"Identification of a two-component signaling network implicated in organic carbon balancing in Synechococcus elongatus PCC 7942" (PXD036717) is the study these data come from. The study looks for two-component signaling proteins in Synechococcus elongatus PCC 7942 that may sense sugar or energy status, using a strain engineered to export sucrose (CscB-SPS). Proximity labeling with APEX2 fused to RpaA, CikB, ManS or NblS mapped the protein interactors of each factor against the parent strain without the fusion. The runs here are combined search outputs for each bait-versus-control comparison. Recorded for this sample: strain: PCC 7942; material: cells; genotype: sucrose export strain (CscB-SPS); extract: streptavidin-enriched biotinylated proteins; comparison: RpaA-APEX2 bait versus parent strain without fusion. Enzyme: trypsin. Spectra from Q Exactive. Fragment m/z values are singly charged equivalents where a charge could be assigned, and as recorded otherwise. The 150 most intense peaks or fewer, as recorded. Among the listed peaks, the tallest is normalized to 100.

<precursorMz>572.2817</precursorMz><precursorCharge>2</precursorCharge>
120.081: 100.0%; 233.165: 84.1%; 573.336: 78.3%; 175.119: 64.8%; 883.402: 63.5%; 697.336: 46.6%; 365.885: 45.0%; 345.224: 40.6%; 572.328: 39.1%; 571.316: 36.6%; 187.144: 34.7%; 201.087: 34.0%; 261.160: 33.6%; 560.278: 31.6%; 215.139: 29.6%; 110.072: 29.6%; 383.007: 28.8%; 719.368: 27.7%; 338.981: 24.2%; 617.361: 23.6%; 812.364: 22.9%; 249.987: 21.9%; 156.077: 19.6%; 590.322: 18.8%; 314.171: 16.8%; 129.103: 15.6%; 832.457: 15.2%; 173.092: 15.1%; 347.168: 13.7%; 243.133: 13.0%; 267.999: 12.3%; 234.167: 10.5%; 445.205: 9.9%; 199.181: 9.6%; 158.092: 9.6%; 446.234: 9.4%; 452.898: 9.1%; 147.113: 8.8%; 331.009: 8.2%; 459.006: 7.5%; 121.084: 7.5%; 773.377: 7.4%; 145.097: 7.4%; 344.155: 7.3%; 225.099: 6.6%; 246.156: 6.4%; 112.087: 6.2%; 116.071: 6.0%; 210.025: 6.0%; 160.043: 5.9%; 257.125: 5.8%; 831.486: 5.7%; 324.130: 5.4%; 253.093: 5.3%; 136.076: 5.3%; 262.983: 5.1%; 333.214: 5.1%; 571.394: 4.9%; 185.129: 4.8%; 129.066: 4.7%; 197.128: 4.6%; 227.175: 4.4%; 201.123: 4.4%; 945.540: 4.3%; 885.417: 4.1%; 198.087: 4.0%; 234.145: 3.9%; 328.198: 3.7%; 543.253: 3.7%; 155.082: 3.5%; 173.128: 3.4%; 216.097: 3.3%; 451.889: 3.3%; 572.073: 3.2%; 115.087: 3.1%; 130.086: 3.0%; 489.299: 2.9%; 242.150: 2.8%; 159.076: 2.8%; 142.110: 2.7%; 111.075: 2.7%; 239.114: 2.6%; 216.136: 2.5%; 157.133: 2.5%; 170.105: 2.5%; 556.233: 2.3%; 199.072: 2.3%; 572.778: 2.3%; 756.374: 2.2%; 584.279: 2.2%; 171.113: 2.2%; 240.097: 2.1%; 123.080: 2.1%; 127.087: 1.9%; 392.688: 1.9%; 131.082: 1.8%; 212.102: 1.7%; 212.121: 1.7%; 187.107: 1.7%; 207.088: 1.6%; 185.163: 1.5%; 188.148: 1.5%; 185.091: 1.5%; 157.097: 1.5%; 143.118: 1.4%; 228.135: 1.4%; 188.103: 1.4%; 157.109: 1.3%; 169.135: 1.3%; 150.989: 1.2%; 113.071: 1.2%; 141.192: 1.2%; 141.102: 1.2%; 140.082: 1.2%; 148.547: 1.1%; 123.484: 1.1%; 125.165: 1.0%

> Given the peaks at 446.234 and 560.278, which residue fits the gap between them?
A difference of 114.044 is observed; it matches asparagine (N), residue mass 114.043.

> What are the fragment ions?
175.119: y(1) +R
347.168: y(3) +GD
446.234: y(4) +V
560.278: y(5) +N
697.336: y(6) +H
812.364: y(7) +D
883.402: y(8) +A
261.160: b(2) +FL
584.279: b(5) +ADH
157.109: y(1)-18
158.092: y(1)-17
543.253: y(5)-17
233.165: a(2)
129.103: int VG-28
157.097: int VG
157.133: int LA-28
185.129: int LA
225.099: int DH-28
253.093: int DH
324.130: int ADH
110.072: Imm-H
112.087: Imm-R-17
120.081: Imm-F
111.075: Imm-H M+1
121.084: Imm-F M+1
234.167: a(2) M+1

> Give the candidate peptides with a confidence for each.
- FLADHNVGDR	99%

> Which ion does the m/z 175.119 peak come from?
Ion y(1) is the peak at m/z 175.119: the last residue (R), charge 1+.

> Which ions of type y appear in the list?
y1, y3, y4, y5, y6, y7 and y8.

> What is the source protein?
Cytochrome b6-f complex iron-sulfur subunit (petC, Q31NV7), residues 69 to 78.